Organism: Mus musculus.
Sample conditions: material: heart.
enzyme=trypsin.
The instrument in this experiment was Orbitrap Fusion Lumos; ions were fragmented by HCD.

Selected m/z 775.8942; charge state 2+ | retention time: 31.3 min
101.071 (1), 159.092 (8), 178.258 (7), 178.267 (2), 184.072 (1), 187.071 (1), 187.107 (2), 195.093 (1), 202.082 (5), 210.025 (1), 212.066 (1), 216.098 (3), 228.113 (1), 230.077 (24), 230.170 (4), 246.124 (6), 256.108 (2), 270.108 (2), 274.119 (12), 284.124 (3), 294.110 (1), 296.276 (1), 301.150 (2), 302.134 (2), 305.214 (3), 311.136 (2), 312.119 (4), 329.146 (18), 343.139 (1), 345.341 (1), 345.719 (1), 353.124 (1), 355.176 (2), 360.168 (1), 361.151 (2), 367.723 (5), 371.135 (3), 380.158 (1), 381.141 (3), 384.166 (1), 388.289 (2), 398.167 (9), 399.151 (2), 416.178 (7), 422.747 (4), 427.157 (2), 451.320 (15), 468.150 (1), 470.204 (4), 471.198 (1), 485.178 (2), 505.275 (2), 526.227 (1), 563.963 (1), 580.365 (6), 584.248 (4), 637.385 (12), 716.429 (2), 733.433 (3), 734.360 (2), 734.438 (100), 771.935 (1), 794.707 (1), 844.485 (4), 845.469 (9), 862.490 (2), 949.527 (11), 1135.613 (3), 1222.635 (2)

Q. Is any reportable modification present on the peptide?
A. Yes, list a TMTpro tag on K11.

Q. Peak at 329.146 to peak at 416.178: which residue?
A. The gap is 87.032, which matches serine (S), residue mass 87.032.

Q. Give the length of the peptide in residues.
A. 11 residues.

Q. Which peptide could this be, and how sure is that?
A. NDVSWSQPGEK[TMTpro]
Posterior probability: 99%
Could also be: none found

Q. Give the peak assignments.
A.
101.071,imm(Q)
159.092,imm(W)
187.071,int GE
187.107,int VS
202.082,a2
212.066,b2-H2O
216.098,int SQ
230.077,b2
246.124,int SW-CO
256.108,int SW-H2O
274.119,int SW
284.124,int PGE
301.150,a3
302.134,int DVS
305.214,cleaved tag
311.136,b3-H2O
312.119,b3-NH3
329.146,b3
343.139,int SWS-H2O
361.151,int SWS
398.167,b4-H2O
399.151,b4-NH3
416.178,b4
422.747,y5-H2O++
451.320,y1
580.365,y2
584.248,b5-H2O
637.385,y3
716.429,y4-H2O
734.438,y4
844.485,y5-H2O
845.469,y5-NH3
862.490,y5
949.527,y6
1135.613,y7
1222.635,y8

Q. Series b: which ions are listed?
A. b2, b3 and b4.

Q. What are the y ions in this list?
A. y1, y2, y3, y4, y5, y6, y7 and y8.

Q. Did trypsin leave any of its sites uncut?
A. No missed cleavages.